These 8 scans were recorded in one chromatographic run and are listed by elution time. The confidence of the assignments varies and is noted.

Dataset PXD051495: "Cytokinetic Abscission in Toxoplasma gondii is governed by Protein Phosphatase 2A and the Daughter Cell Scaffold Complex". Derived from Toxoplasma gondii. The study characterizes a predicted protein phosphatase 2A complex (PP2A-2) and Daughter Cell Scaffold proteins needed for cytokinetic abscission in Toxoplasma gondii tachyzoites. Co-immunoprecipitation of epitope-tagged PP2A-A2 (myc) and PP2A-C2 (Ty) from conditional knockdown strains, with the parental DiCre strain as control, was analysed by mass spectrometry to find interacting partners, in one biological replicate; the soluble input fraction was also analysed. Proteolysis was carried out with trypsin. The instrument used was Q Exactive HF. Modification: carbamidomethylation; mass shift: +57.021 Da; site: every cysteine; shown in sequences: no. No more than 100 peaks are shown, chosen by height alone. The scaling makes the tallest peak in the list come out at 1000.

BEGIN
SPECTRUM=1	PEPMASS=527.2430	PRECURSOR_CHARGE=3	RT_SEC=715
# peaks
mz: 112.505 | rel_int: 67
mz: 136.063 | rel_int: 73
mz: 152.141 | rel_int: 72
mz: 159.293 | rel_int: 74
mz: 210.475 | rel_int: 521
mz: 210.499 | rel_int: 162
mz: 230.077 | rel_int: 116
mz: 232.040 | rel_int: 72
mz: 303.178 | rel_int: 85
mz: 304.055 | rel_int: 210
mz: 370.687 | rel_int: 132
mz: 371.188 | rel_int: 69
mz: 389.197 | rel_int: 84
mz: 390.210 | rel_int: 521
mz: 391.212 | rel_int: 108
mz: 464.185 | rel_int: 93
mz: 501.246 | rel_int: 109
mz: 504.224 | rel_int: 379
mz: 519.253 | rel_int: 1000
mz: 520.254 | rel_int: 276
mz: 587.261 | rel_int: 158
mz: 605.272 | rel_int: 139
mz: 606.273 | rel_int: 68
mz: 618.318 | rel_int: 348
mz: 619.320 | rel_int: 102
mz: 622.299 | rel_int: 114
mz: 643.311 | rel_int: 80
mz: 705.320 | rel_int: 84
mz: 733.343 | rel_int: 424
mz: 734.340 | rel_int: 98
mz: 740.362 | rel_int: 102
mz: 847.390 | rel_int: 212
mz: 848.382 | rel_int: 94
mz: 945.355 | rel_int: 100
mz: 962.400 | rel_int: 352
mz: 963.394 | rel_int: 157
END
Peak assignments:
303.178 y3
390.210 y4
519.253 y5
618.318 y6
847.390 y8
389.197 b3
504.224 b4
605.272 b5
962.400 b8
501.246 y5-H2O
587.261 b5-H2O
230.077 ND internal
391.212 y4 13C
520.254 y5 13C
606.273 b5 13C
619.320 y6 13C
Suggested sequence: RTMDTQNDVESAGR
Certainty: 0.99
Chemical formula: C60H102N22O26S
Monoisotopic mass: 1578.7056 Da
Protein match: Microneme protein MIC5 (MIC5, S8GAQ8)
Species: Toxoplasma gondii
Residues the ladder does not order: R1-M3, N7-D8, A12-R14

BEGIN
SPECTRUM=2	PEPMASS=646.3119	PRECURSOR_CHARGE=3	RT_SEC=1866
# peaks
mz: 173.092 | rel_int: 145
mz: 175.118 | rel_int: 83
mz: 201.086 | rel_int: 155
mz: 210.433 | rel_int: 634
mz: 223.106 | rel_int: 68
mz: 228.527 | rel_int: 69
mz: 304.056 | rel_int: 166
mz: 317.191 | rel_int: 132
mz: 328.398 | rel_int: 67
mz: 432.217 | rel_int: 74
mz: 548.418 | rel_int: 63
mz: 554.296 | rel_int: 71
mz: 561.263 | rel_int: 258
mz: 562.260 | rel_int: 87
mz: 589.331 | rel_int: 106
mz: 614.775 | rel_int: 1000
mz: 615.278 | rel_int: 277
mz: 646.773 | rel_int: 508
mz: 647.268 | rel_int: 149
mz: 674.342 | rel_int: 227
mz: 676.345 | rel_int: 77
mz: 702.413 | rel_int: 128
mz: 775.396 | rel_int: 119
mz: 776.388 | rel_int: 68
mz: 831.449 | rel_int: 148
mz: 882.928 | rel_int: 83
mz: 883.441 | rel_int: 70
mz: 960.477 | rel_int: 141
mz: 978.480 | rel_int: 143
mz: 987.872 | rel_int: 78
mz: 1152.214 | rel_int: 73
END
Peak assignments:
175.118 y1
317.191 y3
432.217 y4
561.263 y5
674.342 y6
775.396 y7
960.477 y10
882.928 y18²⁺
173.092 b2
Suggested sequence: ATPVDHGAVEGGATLEDAAR
Certainty: 0.90
Chemical formula: C80H129N25O31
Monoisotopic mass: 1935.9286 Da
Protein match: ubiquitinyl hydrolase 1 (TGRH88_067530, A0A7J6K0J4)
Species: Toxoplasma gondii
Residues the ladder does not order: A1-T2, P3-E10, G11-A13

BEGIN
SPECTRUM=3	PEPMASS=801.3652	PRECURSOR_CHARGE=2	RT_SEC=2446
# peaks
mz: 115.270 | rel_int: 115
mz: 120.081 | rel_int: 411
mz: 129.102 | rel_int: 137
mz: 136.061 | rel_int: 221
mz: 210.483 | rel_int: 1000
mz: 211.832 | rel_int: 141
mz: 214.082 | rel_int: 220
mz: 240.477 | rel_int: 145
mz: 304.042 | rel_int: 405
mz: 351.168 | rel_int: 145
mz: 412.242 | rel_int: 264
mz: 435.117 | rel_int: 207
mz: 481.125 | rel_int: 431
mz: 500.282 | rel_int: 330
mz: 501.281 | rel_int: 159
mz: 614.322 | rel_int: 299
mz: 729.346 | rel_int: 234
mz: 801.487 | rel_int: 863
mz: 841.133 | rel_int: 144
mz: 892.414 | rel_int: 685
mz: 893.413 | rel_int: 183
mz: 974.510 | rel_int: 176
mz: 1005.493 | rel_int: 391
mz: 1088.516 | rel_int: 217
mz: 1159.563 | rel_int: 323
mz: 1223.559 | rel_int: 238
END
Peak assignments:
500.282 y5
614.322 y6
729.346 y7
892.414 y8
1005.493 y9
1223.559 y11
129.102 y1-H2O
1159.563 y11-CH4SO
214.082 b3-H2O
120.081 imm(F)
501.281 y5 13C
893.413 y8 13C
Suggested sequence: SSGFAM(ox)IYDNPNAAK
Certainty: 0.90
Chemical formula: C69H104N18O24S
Monoisotopic mass: 1600.7192 Da
Protein match: 40S ribosomal protein S24 (RPS24, A0A125YKH0)
Species: Toxoplasma gondii
Residues the ladder does not order: S1-F4, A5-M6, P11-K15

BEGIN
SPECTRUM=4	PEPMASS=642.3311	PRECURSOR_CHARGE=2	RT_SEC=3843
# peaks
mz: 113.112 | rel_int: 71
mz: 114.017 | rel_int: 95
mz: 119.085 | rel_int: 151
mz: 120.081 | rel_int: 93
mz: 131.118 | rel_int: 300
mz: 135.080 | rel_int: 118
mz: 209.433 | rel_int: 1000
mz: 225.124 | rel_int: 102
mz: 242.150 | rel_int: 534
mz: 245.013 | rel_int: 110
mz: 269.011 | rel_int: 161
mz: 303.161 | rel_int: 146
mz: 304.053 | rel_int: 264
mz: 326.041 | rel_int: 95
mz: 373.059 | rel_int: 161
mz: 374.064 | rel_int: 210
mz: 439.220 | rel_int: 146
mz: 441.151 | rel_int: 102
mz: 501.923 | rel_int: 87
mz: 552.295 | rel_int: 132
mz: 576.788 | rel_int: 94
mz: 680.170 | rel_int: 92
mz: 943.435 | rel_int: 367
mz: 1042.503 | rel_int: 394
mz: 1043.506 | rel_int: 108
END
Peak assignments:
439.220 y3
552.295 y4
943.435 y7
1042.503 y8
242.150 b2
576.788 y9-H2O²⁺
225.124 b2-NH3
120.081 imm(F)
1043.506 y8 13C
Suggested sequence: LQVFEDLYEK
Certainty: 0.90
Chemical formula: C60H90N12O19
Monoisotopic mass: 1282.6445 Da
Protein match: threonine--tRNA ligase (TGME49_300260, S8EWL8)
Species: Toxoplasma gondii
Residues the ladder does not order: L1-Q2, F4-D6, Y8-K10

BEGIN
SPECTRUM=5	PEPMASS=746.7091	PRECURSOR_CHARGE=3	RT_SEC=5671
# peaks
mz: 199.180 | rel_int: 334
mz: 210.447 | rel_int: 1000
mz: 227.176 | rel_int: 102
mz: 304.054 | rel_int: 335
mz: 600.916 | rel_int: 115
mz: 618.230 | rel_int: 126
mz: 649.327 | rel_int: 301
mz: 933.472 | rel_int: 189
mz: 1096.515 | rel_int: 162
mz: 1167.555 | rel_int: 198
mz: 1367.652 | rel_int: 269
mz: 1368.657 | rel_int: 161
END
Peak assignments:
649.327 y5
933.472 y7
1096.515 y8
1167.555 y9
1367.652 y11
227.176 b2
199.180 a2
1368.657 y11 13C
Suggested sequence: LLDDDSLVTVAYHFPFETR
Certainty: 0.90
Chemical formula: C103H152N24O32
Monoisotopic mass: 2237.1004 Da
Protein match: Tsp1 domain TSP12 (Precursor),related protein (TGME49_279420, S8G720)
Species: Toxoplasma gondii
Residues the ladder does not order: D3-V8, T9-V10, H13-F14, P15-R19

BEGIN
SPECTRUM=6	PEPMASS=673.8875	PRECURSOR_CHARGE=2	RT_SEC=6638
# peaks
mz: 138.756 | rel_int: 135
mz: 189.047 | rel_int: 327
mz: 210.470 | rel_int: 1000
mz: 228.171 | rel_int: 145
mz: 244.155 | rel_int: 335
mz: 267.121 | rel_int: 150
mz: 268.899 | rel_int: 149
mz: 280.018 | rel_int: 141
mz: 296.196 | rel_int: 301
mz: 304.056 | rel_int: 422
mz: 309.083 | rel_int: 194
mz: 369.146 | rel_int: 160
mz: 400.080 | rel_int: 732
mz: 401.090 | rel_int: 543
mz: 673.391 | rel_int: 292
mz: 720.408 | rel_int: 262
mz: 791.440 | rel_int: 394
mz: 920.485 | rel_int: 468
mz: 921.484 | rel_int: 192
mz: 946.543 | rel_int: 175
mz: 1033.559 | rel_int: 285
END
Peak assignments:
720.408 y6
791.440 y7
920.485 y8
1033.559 y9
296.196 b3-H2O
921.484 y8 13C
Suggested sequence: ISLLEALVGFER
Certainty: 0.90
Chemical formula: C62H103N15O18
Monoisotopic mass: 1345.7606 Da
Protein match: DnaJ protein, putative (TGME49_258390, A0A125YTQ1)
Species: Toxoplasma gondii
Residues the ladder does not order: I1-L3, L7-R12

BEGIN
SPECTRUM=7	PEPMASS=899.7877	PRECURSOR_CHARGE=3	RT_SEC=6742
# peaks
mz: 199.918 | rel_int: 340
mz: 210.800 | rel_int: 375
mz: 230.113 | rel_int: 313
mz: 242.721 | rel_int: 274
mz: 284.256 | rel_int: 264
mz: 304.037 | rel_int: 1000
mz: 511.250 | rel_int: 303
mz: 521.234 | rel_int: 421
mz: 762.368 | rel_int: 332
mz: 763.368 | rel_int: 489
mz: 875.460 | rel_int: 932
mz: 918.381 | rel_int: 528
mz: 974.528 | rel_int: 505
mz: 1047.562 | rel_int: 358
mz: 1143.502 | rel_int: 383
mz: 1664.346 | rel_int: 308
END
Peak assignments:
521.234 y4
762.368 y6
875.460 y7
974.528 y8
511.250 b4
918.381 b7
1143.502 b9
Suggested sequence: YLYAYDEPQPIEQLVLQICDVK
Certainty: 0.90
Chemical formula: C124H189N27O38S
Monoisotopic mass: 2696.3408 Da
Protein match: Proteasome subunit alpha type (TGME49_239500, A0A125YQC4)
Species: Toxoplasma gondii
Residues the ladder does not order: Y1-A4, Y5-E7, P8-Q9, P10-L14, Q17-I18, C19-K22

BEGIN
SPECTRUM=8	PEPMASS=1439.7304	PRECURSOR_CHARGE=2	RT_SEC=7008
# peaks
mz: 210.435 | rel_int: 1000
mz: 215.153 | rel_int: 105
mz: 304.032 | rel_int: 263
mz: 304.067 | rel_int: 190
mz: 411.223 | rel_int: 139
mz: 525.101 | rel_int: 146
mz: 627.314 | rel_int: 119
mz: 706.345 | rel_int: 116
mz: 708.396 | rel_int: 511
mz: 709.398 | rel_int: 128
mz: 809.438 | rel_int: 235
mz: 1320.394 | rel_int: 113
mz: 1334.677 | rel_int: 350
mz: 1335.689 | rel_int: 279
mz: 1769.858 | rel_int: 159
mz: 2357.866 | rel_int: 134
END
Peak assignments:
411.223 y3
708.396 y6
809.438 y7
1334.677 y11
627.314 PELWT internal
709.398 y6 13C
1335.689 y11 13C
Suggested sequence: ALFDALSQTYGYLTPELWTPTVYTK
Certainty: 0.60
Lower-ranked matches: anything else - 0.40